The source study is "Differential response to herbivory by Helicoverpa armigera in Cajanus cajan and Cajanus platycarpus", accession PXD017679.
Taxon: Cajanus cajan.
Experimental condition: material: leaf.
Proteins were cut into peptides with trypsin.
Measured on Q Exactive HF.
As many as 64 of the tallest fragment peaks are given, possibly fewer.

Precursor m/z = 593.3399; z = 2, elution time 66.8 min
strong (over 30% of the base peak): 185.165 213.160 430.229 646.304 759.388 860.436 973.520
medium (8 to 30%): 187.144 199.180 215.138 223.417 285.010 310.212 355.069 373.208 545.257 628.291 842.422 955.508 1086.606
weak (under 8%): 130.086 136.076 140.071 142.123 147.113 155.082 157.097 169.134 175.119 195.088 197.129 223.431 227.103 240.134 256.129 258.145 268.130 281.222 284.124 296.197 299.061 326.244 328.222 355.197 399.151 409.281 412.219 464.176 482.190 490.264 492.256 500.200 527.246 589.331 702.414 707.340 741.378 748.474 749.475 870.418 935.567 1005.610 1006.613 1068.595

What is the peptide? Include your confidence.
#1 VLLTLTDGPEK, very high, 99%

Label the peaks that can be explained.
130.086 y1-17
147.113 y1
155.082 internal-GP
185.165 a2
187.144 internal-LT-28
197.129 internal-LT-18
213.160 b2
215.138 internal-LT
227.103 internal-PE
258.145 y2-18
284.124 internal-GPE
310.212 internal-LLT-18
326.244 b3
328.222 internal-LLT
355.197 y3-18
373.208 y3
399.151 internal-DGPE
409.281 b4-18
412.219 y4-18
430.229 y4
527.246 y5-18
545.257 y5
628.291 y6-18
646.304 y6
741.378 y7-18
759.388 y7
842.422 y8-18
860.436 y8
955.508 y9-18
973.520 y9
1068.595 y10-18
1086.606 y10